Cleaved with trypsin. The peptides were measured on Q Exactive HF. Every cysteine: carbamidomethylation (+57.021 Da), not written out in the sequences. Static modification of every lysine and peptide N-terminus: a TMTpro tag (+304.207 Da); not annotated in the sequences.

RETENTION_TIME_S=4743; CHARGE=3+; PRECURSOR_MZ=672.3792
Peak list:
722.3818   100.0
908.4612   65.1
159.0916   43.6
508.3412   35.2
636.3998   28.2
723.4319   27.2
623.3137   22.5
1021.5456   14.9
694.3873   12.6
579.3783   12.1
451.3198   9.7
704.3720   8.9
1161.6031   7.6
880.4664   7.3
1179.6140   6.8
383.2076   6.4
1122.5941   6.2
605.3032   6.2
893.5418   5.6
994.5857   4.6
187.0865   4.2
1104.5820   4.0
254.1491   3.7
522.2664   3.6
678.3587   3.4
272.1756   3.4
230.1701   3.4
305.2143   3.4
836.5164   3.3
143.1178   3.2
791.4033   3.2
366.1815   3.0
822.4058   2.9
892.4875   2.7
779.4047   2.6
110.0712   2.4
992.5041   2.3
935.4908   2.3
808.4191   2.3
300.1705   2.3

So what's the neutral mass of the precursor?
2014.116 Da, from (m/z − 1.00728) × 3.

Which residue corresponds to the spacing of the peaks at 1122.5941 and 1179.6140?
Between the peaks lies a gap of 57.0199, matching glycine (G), for which the residue mass is 57.0215.

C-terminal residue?
Lysine [K].

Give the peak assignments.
{"b4": 722.3818, "b5": 908.4612, "immonium W": 159.0916, "y2": 508.3412, "y4": 636.3998, "y5": 723.4319, "b3": 623.3137, "b6": 1021.5456, "a4": 694.3873, "y3": 579.3783, "y1": 451.3198, "b4-H2O": 704.3720, "b8-H2O": 1161.6031, "a5": 880.4664, "b8": 1179.6140, "b7": 1122.5941, "b3-H2O": 605.3032, "y7": 893.5418, "y8": 994.5857, "b7-H2O": 1104.5820, "b2": 522.2664, "int WL-CO": 272.1756, "cleaved tag": 305.2143, "y6": 836.5164, "int WL": 300.1705}

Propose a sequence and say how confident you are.
GCTVWLTGLSGAGK
Probability correct: 99%

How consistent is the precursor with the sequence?
The m/z calculates to 672.3795, so the error is -0.4 ppm.

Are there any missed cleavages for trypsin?
None.

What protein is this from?
Bifunctional 3'-phosphoadenosine 5'-phosphosulfate synthase 1 (Papss1, A0A0G2K0L0), residues 52 to 65; it is shared, with other genes numbering 2.

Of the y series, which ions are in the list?
y1, y2, y3, y4, y5, y6, y7 and y8.